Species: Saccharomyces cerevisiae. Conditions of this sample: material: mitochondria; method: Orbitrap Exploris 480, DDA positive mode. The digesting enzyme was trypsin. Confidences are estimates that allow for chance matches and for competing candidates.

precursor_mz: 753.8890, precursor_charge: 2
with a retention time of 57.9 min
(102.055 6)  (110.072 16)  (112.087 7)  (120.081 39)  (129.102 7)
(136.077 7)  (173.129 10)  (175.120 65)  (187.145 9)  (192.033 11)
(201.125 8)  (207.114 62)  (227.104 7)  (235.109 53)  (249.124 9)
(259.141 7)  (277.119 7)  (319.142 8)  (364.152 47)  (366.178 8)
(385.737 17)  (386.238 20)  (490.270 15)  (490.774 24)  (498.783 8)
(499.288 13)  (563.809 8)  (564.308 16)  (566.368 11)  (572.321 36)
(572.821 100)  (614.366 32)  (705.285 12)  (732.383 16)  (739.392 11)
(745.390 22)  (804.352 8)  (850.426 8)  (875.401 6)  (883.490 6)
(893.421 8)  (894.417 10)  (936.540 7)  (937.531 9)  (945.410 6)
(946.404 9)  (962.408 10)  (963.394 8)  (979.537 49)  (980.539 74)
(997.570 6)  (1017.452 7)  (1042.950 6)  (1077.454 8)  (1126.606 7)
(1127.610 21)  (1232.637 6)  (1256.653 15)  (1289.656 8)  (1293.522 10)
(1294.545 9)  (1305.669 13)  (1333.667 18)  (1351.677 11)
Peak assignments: {"175.120": "y1 +R", "614.366": "y6", "385.737": "y7++ +R", "498.783": "y9++ +PE", "572.321": "y10++ +F", "235.109": "b2 +SF", "364.152": "b3 +E", "893.421": "b7", "259.141": "y2-NH3", "979.537": "y9-NH3", "490.270": "y9-NH3++", "1126.606": "y10-NH3", "563.809": "y10-NH3++", "875.401": "b7-H2O", "207.114": "a2", "227.104": "internal PE", "249.124": "internal FE-CO", "277.119": "internal FE", "102.055": "Imm-E", "112.087": "Imm-R-NH3", "120.081": "Imm-F"}
Candidate: SFEFPERPGALTR
How sure: 99%
Mods: none | Bonds covered: 6 of 12 | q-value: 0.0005 | Protein match: Threonine dehydratase, mitochondrial (ILV1, P00927) | Organism: Saccharomyces cerevisiae | Measured neutral mass: 1505.763 Da | Specificity: one end was not made by the enzyme